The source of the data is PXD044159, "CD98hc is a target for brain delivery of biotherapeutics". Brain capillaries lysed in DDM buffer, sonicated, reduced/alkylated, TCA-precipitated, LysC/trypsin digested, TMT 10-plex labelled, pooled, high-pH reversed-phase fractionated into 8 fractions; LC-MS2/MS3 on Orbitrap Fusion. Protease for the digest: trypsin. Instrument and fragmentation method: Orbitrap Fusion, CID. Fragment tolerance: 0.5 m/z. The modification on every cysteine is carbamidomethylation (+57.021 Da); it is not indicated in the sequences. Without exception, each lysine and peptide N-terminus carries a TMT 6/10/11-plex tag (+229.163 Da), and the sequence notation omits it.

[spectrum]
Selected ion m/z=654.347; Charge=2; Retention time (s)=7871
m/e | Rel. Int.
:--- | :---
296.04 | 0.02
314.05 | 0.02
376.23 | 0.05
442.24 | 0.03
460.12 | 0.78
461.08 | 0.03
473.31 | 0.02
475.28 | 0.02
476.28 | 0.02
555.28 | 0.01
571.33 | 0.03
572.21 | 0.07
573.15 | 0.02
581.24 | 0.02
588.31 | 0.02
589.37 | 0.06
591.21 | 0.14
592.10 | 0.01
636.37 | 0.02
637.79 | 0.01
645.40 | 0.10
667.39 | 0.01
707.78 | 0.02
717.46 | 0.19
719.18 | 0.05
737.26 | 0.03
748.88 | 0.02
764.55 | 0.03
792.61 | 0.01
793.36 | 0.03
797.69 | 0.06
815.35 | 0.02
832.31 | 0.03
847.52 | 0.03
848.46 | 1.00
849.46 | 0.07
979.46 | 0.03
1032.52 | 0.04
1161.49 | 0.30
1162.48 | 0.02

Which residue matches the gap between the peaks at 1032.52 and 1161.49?
The match is glutamate (E): gap 128.97, residue mass 129.04.

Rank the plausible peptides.
VFLQMPSEQ, probability 0.99

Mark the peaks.
y4-18 = 442.24; y4 = 460.12; y4+i = 461.08; b2 = 476.28; b3-18 = 571.33; b3 = 589.37; y5 = 591.21; y5+i = 592.10; parent-18(2+) = 645.40; b4 = 717.46; y6 = 719.18; y7-17 = 815.35; y7 = 832.31; b5 = 848.46; b5+i = 849.46; y8 = 979.46; b7 = 1032.52; b8 = 1161.49; b8+i = 1162.48

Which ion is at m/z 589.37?
m/z 589.37 represents b3, namely the first 3 residues (VFL), charge 1+.

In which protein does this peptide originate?
Collagen alpha-1(VIII) chain (COL8A1, P27658), residues 714 to 722.

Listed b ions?
b2, b3, b4, b5, b7 and b8.

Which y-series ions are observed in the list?
y4, y5, y6, y7 and y8.